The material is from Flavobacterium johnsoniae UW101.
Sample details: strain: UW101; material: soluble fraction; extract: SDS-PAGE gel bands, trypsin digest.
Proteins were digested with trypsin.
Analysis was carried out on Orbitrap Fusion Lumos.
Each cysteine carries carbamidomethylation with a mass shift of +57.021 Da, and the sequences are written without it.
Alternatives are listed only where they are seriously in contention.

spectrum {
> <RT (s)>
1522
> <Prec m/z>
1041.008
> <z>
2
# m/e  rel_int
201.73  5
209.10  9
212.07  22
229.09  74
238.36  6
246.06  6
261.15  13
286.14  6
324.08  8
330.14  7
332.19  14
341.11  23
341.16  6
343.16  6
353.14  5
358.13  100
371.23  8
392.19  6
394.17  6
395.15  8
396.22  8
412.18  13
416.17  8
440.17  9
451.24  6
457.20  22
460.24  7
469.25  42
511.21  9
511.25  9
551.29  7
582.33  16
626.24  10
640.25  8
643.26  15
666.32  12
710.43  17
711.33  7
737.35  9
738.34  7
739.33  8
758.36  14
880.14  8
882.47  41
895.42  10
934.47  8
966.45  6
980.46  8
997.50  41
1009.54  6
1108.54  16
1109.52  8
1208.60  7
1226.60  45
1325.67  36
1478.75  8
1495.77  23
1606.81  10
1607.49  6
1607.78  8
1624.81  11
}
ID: NNEVEGIVTQN(deam)GDKIHANK
Match probability: 0.99
Modifications: deamidation on N11
Elemental formula: C86H141N27O33
Monoisotopic mass: 2080.0185 Da
Explained intensity: 76%
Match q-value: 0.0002
Protein match: FAD dependent oxidoreductase (Fjoh_0279, A5FNA2)
Location: 225-243
Taxon: Flavobacterium johnsoniae
Observed mass: 2080.001 Da
Residues the ladder does not order: T9-Q10, G12-D13, N18-K19
Fragment ions: y2 (261.15) | y3 (332.19) | y4 (469.25) | y5 (582.33) | y6 (710.43) | y8 (882.47) | y9 (997.50) | y11 (1226.60) | y12 (1325.67) | y14 (1495.77) | y15 (1624.81) | b2 (229.09) | b3 (358.13) | b4 (457.20) | b6 (643.26) | y9-NH3 (980.46) | y10-NH3 (1108.54) | y11-H2O (1208.60) | y14-NH3 (1478.75) | y15-H2O (1606.81) | y15-NH3 (1607.78) | b2-NH3 (212.07) | b3-NH3 (341.11) | b4-NH3 (440.17) | b6-NH3 (626.24) | b7-H2O (738.34) | b7-NH3 (739.33) | a3 (330.14) | internal HA (209.10) | internal VEG (286.14) | internal NEV (343.16) | internal GIVT (371.23) | internal N(deam)GDK (416.17)